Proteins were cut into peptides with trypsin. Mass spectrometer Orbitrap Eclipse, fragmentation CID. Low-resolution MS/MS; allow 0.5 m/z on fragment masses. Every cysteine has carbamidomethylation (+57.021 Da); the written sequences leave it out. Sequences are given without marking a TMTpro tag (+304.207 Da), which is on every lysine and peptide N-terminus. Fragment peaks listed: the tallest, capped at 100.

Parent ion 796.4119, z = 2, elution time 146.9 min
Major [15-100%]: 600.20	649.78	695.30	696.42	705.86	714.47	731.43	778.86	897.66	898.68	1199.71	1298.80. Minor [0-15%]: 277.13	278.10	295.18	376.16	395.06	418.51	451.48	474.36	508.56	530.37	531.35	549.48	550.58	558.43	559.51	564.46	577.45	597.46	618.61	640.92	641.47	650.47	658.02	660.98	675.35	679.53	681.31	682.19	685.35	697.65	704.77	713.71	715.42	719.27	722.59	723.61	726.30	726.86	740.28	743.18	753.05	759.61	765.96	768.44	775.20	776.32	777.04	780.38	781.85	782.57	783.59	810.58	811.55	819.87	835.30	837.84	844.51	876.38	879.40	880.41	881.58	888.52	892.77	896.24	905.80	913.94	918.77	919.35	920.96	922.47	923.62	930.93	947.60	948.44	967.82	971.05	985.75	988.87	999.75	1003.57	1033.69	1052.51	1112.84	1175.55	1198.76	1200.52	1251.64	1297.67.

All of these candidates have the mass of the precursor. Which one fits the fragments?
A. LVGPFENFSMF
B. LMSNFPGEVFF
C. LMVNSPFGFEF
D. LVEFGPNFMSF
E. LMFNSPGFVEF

(E)

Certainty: 0.99
Peak labels: {"b5": 897.66, "b3": 696.42, "y6": 695.30, "b8": 1198.76, "b9": 1297.67, "b2": 549.48, "b4": 810.58, "b1": 418.51, "y7 or a4": 782.57, "b5-H2O or y8-NH3": 879.40, "b7-H2O": 1033.69, "y2": 295.18}